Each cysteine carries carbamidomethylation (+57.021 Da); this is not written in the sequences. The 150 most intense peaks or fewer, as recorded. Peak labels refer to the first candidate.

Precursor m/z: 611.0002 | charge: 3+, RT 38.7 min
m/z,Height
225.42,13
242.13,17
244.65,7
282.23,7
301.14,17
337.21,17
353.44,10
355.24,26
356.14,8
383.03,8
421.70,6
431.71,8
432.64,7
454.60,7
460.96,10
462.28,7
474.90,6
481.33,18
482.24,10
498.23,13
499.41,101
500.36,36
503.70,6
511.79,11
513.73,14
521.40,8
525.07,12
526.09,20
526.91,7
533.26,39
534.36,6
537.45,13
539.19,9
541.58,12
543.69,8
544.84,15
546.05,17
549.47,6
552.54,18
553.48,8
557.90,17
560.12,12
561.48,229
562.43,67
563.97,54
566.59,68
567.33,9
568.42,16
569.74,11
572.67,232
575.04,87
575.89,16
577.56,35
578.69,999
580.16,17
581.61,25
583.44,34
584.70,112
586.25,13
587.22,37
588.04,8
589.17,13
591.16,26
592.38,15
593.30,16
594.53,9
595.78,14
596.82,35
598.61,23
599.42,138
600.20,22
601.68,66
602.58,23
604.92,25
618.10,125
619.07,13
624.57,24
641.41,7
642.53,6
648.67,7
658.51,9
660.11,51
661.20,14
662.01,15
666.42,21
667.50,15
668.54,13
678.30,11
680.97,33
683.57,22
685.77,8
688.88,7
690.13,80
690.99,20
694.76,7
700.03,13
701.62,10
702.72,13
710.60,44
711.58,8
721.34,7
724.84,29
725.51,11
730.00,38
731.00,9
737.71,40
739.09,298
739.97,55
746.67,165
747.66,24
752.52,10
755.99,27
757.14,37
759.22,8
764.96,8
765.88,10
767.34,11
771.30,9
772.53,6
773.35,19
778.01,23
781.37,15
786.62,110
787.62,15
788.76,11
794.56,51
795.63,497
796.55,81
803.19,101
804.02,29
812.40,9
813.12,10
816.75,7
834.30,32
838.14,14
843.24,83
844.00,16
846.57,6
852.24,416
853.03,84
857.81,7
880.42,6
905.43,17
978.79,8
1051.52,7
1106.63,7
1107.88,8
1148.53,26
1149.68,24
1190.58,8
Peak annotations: 355.24 b3; 356.14 b3 isotope; 499.41 y5; 500.36 y5 isotope; 578.69 precursor-H3PO4+++; 583.44 b11++; 618.10 b12-H3PO4++; 624.57 y11++; 660.11 y12++; 683.57 b7; 690.13 y14-H3PO4++; 710.60 y13++; 739.09 y14++; 746.67 y15-H3PO4++; 786.62 y15-H2O++; 795.63 y15++; 803.19 y16-H3PO4++; 843.24 b16++ or y16-H2O++; 852.24 y16++; 1148.53 y10
Proposed peptides:
1) KLIGTAVPQRTS(+79.97)PTGPK: 90%
2) KLIGTAVPQRT(+79.97)SPTGPK: 5%
The peaks do not settle the modification site.
Modified residues: phosphorylation on S12
Chemical formula: C77H136N23O26P
From protein: Microtubule-associated protein RP/EB family member 3 (Mapre3, Q6PER3)
Location: 151-167
Protein's organism: Mus musculus
Neutral mass: 1829.979 Da
Stretches of unproven order: P8-T11, P13-K17

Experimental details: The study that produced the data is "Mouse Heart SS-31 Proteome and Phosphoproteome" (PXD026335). The sample originates from Mus musculus. Sample conditions: material: heart; extract: phosphopeptide enrichment (Fe-IMAC); method: LTQ Orbitrap Velos, CID ion trap MS/MS. Digested with trypsin. Ions fragmented via CID. Low-resolution MS/MS; allow 0.5 m/z on fragment masses.